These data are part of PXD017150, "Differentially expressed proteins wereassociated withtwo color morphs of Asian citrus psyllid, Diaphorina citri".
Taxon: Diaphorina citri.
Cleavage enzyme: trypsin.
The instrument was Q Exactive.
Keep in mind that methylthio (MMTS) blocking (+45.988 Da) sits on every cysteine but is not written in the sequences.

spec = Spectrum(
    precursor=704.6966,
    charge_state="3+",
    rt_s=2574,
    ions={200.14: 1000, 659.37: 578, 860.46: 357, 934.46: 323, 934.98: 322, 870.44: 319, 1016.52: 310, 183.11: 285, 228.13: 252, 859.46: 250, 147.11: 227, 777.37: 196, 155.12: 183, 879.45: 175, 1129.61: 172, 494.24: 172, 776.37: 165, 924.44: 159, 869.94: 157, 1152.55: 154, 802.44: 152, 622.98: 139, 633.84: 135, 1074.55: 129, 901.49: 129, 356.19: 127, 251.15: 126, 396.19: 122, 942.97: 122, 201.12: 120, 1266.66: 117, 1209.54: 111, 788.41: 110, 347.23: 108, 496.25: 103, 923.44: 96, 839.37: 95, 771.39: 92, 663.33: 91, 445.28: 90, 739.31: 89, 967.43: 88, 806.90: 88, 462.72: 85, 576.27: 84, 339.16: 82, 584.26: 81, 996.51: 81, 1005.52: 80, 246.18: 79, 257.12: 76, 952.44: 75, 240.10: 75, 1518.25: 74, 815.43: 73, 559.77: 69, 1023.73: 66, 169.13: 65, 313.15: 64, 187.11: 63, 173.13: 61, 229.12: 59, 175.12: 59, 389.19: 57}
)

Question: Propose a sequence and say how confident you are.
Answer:
1. NLQQQSFHIDIEPSQTVK 99%

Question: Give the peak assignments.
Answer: y1 (147.11) | y2 (246.18) | y3 (347.23) | y6 (659.37) | y7 (788.41) | y9 (1016.52) | y10 (1129.61) | y11 (1266.66) | y11^2 (633.84) | y16^2 (942.97) | b2 (228.13) | b3 (356.19) | y7-NH3 (771.39) | y15-H2O^2 (869.94) | y15-NH3^2 (870.44) | y16-NH3^2 (934.46) | b3-NH3 (339.16) | a2 (200.14) | internal TV-CO (173.13) | internal TV-H2O (183.11) | internal TV (201.12) | internal ID (229.12) | internal QQ (257.12) | internal PSQ (313.15)
Probably co-isolated: LHGGEPANFLDVGGGATAAQVK/3 at m/z 703.70, with b2 (251.15) | y4 (445.28) | b5 (494.24) | b8 (776.37) | y9 (802.44) | y10 (859.46) | b9 (923.44)